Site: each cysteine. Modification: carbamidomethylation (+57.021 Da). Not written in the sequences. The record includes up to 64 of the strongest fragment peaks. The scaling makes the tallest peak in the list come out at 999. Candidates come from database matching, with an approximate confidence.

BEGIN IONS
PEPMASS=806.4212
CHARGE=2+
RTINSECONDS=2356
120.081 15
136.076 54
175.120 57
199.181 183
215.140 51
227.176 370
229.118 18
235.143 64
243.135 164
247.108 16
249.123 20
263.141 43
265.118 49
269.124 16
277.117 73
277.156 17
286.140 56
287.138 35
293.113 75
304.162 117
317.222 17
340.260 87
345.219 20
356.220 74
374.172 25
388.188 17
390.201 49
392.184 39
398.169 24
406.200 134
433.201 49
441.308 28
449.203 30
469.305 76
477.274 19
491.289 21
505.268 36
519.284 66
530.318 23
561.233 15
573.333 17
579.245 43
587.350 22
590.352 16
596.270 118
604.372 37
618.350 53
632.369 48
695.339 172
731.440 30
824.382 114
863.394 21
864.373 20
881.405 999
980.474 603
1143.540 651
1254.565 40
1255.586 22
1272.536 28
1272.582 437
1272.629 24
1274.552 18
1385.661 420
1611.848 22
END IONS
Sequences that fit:
- LLLEYVGEVYEER: high
Bonds covered: 11 of 12
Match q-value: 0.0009
Protein match: glutathione transferase (GSTM4_1, A0A922LED1)
Protein positions: 19-31
Taxon: Schistosoma haematobium
Stretches of unproven order: none
Annotated peaks:
m/z 881.405: y7
m/z 1143.540: y9
m/z 980.474: y8
m/z 1272.582: y10
m/z 1385.661: y11
m/z 227.176: b2
m/z 199.181: a2
m/z 695.339: y5
m/z 243.135: int LE
m/z 406.200: int LEY
m/z 596.270: y4
m/z 304.162: y2
m/z 824.382: y6
m/z 340.260: b3
m/z 469.305: b4
m/z 293.113: int EY
m/z 356.220: int LLE
m/z 519.284: int LLEY
m/z 235.143: int YV-CO
m/z 175.120: y1
m/z 286.140: int VGE
m/z 136.076: imm. Y
m/z 215.140: int LE-CO
m/z 433.201: y3
m/z 265.118: int EY-CO
m/z 632.369: b5
m/z 263.141: int YV
m/z 579.245: y4-NH3
m/z 1254.565: y10-H2O
m/z 392.184: int EYV
m/z 604.372: a5
m/z 505.268: int LEYV
m/z 287.138: y2-NH3
m/z 449.203: int EYVG
m/z 731.440: b6
m/z 441.308: a4
m/z 374.172: int EYV-H2O
m/z 863.394: y7-H2O
m/z 864.373: y7-NH3
m/z 229.118: int EV
m/z 388.188: int LEY-H2O

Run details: Material from Schistosoma haematobium was analysed. First in-depth proteomic characterisation of Schistosoma haematobium extracts that interact with the host: adult excretory/secretory products, adult tegument, egg excretory/secretory products and soluble egg antigens. Adult ES, tegument and egg ES were fractionated by OFFGEL electrophoresis into 24 fractions per replicate, while soluble egg antigen samples were digested in solution; numbers of replicates differ between extracts. Conditions of this sample: strain: Egyptian strain. The protease here was trypsin. Run on TripleTOF 5600.